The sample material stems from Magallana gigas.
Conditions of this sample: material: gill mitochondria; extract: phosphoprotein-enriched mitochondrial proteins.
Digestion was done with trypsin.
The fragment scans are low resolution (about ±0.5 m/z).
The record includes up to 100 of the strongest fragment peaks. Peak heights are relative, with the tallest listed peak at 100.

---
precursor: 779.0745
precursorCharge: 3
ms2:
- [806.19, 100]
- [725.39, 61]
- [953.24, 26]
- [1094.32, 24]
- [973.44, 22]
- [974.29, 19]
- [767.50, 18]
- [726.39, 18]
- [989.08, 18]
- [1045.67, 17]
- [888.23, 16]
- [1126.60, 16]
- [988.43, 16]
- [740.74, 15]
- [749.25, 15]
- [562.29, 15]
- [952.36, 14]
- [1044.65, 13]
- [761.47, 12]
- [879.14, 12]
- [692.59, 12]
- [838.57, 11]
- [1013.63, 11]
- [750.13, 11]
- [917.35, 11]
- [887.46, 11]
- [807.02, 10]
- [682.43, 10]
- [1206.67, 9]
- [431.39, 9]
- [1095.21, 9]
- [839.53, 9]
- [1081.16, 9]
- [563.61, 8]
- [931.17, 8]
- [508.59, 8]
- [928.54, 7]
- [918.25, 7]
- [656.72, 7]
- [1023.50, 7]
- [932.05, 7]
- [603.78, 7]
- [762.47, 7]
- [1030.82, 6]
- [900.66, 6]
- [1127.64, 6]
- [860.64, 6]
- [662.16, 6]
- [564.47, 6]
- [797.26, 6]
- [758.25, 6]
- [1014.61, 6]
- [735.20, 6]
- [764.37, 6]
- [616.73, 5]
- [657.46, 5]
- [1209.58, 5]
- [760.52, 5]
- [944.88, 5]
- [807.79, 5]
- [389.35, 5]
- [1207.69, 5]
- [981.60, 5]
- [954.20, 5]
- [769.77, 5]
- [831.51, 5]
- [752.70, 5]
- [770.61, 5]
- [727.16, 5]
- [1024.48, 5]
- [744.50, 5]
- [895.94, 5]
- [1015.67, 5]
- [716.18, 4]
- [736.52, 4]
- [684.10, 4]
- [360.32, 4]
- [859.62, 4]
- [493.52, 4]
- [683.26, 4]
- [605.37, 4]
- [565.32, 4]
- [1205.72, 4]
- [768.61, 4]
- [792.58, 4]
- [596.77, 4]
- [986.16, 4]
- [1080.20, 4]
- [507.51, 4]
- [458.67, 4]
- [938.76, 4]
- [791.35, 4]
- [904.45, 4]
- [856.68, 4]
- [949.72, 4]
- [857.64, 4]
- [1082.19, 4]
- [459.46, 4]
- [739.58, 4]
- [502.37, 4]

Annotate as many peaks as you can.
360.32 y3
431.39 y4
562.29 y5
725.39 y6
838.57 y7
952.36 y8
1023.50 y9
1209.58 y11
917.35 y16^2
502.37 b5
1013.63 b9
1126.60 b10
692.59 b13^2
749.25 b14^2
806.19 b15^2
887.46 b16^2
953.24 b17^2
988.43 b18^2
1045.67 b19^2
1081.16 b20^2
726.39 y6+i
1014.61 b9+i
1024.48 y9+i
1127.64 b10+i

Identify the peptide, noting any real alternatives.
1) TALESLRELIGEANIYMANAR (0.99)

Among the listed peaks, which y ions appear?
y3, y4, y5, y6, y7, y8, y9, y11 and y16.

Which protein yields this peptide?
Cysteine--tRNA ligase, cytoplasmic (A0A8W8MSS6), residues 471 to 491 (shared; other genes: 1).

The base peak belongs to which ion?
Peak m/z 806.19 -> b15^2: the first 15 residues (TALESLRELIGEANI), charge 2+.

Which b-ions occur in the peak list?
b5, b9, b10, b13, b14, b15, b16, b17, b18, b19 and b20.